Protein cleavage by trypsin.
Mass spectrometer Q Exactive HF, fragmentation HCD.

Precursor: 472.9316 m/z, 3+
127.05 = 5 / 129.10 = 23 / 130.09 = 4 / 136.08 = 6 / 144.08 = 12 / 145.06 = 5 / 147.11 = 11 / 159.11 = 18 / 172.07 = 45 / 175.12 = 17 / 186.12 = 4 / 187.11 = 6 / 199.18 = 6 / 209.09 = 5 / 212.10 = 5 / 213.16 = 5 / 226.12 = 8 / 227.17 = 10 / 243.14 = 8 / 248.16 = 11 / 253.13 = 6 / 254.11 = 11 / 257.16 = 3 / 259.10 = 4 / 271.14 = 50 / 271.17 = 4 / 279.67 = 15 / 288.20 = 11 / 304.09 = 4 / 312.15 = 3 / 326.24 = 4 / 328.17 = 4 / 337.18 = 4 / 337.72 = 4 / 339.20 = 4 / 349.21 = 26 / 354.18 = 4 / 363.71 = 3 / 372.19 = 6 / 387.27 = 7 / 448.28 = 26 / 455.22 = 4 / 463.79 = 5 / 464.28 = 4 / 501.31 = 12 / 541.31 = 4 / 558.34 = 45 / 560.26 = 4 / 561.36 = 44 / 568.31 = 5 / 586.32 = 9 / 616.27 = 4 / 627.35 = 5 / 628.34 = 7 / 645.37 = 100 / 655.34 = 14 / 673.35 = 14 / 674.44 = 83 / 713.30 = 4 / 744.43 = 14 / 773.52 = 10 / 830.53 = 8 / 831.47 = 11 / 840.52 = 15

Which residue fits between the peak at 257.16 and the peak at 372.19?
The spacing of 115.03 matches aspartate (D), whose residue mass is 115.03.

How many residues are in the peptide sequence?
It has 14 residues.

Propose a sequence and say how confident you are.
- AGKDTISVSGNVLR	high

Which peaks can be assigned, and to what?
645.37	y6
271.14	GNV internal
558.34	y5
175.12	y1
673.35	b7
744.43	y7
655.34	b7-H2O
501.31	y4
831.47	y8
288.20	y2
586.32	b6
387.27	y3
628.34	y6-NH3
372.19	b4
568.31	b6-H2O
627.35	y6-H2O
455.22	b5-H2O
271.17	y2-NH3
328.17	b7-H2O^2
337.18	b7^2
541.31	y5-NH3
354.18	b4-H2O
259.10	SGN internal
363.71	y7-H2O^2
257.16	b3

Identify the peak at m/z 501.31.
The peak at m/z 501.31 is the ion y4, which here means the last 4 residues (NVLR), charge 1+.

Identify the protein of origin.
Isocitrate dehydrogenase [NADP] (V1I91_12675, A0ABU7IVR0, Maribacter cobaltidurans), residues 533 to 546.